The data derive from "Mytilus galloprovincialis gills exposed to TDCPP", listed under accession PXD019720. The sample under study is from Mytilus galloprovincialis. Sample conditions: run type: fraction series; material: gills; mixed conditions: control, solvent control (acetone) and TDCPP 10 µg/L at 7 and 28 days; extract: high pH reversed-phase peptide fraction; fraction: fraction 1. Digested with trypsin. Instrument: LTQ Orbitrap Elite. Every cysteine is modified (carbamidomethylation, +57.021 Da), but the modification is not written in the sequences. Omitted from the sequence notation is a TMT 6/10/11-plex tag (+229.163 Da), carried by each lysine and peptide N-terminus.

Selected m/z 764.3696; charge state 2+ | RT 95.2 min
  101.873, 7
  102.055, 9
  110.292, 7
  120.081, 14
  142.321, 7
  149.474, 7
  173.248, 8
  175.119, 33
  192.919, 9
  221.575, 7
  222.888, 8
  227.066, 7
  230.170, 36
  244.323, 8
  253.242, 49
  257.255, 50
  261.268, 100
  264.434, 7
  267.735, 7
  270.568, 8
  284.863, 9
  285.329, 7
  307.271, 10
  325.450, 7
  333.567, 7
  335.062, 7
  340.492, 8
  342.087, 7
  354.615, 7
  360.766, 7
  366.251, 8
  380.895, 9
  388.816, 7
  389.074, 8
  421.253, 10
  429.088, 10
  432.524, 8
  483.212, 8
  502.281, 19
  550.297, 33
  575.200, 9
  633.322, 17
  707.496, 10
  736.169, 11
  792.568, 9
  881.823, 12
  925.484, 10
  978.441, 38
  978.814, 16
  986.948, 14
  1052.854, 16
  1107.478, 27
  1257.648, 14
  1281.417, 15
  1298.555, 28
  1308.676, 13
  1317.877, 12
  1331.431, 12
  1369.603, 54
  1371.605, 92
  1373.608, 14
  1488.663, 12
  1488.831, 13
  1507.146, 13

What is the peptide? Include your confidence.
SGQMTEDEVFR (prob. 0.98)

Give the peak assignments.
102.06 -> Imm-E | 120.08 -> Imm-F | 175.12 -> y1 | 230.17 -> intact tag | 421.25 -> y3 | 502.28 -> b3 | 550.30 -> y4 | 633.32 -> b4 | 978.44 -> b7 | 1107.48 -> b8